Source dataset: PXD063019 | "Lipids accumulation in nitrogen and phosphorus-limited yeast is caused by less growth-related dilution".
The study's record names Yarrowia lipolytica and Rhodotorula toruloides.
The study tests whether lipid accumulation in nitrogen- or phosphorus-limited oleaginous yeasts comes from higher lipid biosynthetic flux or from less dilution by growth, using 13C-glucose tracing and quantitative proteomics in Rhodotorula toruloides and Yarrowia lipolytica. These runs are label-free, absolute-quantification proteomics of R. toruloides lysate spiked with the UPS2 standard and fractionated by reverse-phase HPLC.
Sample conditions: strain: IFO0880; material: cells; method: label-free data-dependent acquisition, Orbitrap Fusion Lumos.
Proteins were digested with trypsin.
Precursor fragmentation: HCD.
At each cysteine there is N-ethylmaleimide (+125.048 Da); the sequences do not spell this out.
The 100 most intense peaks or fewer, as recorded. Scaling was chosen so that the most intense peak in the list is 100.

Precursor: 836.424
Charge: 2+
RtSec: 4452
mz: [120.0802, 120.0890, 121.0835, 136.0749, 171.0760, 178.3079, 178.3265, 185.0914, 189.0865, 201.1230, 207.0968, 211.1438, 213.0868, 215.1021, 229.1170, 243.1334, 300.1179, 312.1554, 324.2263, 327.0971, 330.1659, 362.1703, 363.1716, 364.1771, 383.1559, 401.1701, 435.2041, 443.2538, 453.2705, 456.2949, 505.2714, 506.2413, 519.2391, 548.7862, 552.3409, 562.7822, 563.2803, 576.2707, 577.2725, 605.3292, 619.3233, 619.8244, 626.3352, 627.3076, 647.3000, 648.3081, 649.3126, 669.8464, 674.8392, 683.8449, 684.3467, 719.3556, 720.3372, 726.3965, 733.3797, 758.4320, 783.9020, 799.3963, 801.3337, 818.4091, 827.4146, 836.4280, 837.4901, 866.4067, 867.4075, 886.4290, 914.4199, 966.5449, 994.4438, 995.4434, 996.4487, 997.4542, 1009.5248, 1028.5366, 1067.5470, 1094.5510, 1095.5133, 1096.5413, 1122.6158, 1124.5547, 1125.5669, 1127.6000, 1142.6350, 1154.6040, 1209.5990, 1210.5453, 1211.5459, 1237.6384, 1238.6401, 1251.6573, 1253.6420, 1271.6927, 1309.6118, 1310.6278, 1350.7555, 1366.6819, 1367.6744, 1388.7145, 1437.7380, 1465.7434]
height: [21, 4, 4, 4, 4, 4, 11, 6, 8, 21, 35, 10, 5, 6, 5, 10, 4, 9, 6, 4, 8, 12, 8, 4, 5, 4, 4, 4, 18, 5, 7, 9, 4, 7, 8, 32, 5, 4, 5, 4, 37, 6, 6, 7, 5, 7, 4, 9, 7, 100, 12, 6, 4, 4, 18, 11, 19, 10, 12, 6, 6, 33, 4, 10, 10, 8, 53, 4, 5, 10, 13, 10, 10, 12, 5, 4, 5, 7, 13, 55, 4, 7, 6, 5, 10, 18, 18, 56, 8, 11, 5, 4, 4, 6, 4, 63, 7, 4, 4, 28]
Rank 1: DPSTEDRIPLIEVTS
ID confidence: confident
Mods: none; Molecular formula: C71H118N18O28; Intensity explained: 66%; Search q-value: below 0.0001; Precursor neutral mass: 1670.833 Da; Termini: one end was not made by the enzyme
Explained peaks: 207.0968 is y2+; 435.2041 is y4+; 758.4320 is y7+; 1142.6350 is y10+; 1271.6927 is y11+; 213.0868 is b2+; 300.1179 is b3+; 401.1701 is b4+; 801.3337 is b7+; 914.4199 is b8+; 506.2413 is b9++; 1124.5547 is b10+; 562.7822 is b10++; 1237.6384 is b11+; 619.3233 is b11++; 1366.6819 is b12+; 683.8449 is b12++; 1465.7434 is b13+; 733.3797 is b13++; 783.9020 is b14++; 189.0865 is y2-H2O+; 383.1559 is b4-H2O+; 994.4438 is b9-NH3+; 674.8392 is b12-H2O++; 185.0914 is a2+; 886.4290 is a8+; 827.4146 is prec-H2O++; 836.4280 is prec++; 201.1230 is int(VT); 211.1438 is int(IP); 229.1170 is int(EV); 243.1334 is int(IE); 312.1554 is int(EVT-H2O); 324.2263 is int(IPL); 330.1659 is int(EVT); 453.2705 is int(PLIE); 552.3409 is int(PLIEV); 563.2803 is b10++ isotope; 619.8244 is b11++ isotope; 684.3467 is b12++ isotope; 1125.5669 is b10+ isotope; 1238.6401 is b11+ isotope; 1367.6744 is b12+ isotope